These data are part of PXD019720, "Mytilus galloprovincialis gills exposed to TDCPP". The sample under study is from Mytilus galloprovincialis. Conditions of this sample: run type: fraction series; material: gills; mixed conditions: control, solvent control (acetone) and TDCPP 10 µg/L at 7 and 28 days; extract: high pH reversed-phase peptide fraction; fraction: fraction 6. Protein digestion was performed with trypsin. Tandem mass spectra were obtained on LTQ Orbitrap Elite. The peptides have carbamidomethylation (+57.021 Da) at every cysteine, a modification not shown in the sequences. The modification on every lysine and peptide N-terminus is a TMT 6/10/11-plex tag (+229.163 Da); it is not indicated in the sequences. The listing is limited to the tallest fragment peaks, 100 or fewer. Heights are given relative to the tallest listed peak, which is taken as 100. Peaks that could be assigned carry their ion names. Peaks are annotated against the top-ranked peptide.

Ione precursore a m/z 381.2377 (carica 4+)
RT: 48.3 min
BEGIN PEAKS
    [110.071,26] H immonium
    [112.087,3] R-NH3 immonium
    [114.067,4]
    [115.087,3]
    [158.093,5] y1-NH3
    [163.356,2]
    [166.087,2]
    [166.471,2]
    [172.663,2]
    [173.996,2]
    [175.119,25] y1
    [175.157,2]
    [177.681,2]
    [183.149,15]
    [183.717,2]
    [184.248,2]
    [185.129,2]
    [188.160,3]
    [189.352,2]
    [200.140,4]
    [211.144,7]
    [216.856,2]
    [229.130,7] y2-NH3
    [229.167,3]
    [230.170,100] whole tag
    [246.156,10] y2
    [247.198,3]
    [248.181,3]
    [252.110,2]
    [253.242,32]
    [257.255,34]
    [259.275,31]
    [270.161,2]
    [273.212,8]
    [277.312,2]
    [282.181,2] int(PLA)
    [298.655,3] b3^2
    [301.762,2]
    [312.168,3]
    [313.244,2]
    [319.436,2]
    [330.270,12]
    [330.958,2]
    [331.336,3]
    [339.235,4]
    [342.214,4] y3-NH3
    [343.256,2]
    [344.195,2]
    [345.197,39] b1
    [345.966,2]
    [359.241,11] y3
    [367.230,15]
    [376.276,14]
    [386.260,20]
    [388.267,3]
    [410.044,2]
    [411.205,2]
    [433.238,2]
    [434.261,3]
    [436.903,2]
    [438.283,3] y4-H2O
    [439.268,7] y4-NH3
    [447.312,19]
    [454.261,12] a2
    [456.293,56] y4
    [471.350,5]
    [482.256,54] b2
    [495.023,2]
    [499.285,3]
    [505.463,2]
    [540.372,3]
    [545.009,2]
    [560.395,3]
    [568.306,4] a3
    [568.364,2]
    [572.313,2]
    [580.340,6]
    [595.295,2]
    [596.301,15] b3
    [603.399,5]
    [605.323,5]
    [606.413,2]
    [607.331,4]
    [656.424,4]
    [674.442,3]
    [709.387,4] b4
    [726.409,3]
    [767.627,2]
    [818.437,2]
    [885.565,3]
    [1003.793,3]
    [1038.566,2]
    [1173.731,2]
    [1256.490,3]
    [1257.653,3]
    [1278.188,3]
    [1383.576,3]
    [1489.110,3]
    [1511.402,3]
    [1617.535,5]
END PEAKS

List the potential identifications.
DHNLKPLAR
Chance of being right: 99%
Lower-ranked matches: none in contention

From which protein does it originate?
Acetyl-CoA acyltransferase 2 (MGAL_10B023465, A0A8B6C5G7), residues 273 to 281 (not unique: other genes encoding it, 1).

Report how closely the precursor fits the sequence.
Calc. m/z 381.2371, error +1.6 ppm.

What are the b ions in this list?
b1, b2, b3 and b4.